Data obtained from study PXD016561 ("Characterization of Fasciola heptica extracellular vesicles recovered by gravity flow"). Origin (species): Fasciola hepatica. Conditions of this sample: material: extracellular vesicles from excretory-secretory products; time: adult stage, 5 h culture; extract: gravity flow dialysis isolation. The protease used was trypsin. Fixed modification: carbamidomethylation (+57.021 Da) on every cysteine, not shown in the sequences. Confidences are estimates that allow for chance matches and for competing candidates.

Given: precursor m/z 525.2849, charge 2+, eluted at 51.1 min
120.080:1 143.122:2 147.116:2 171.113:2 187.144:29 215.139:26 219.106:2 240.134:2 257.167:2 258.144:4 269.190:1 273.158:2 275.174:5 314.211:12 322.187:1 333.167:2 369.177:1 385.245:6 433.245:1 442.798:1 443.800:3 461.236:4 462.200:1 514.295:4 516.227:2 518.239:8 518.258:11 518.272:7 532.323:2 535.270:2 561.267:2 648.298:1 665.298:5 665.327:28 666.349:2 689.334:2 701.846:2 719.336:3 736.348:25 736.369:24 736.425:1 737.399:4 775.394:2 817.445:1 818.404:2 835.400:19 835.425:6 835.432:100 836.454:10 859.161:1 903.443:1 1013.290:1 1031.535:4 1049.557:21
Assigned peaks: y1 147.116 | y2 275.174 | y4 461.236 | y5 518.258 | y6 665.327 | y6^2 333.167 | y7 736.369 | y8 835.432 | b2 215.139 | b3 314.211 | b4 385.245 | b5 532.323 | b8 775.394 | b9 903.443 | y2-17 258.144 | y6-17 648.298 | y7-17 719.336 | y8-17 818.404 | b5-18 514.295 | a2 187.144 | internal VA 171.113 | Imm-F 120.080
Proposed peptide: TIVAFGGEQK (confident)
Mods: none
Formula: C47H76N12O15
Theoretical neutral mass: 1048.5553 Da
Taxon: Fasciola hepatica
Neutral mass: 1048.555 Da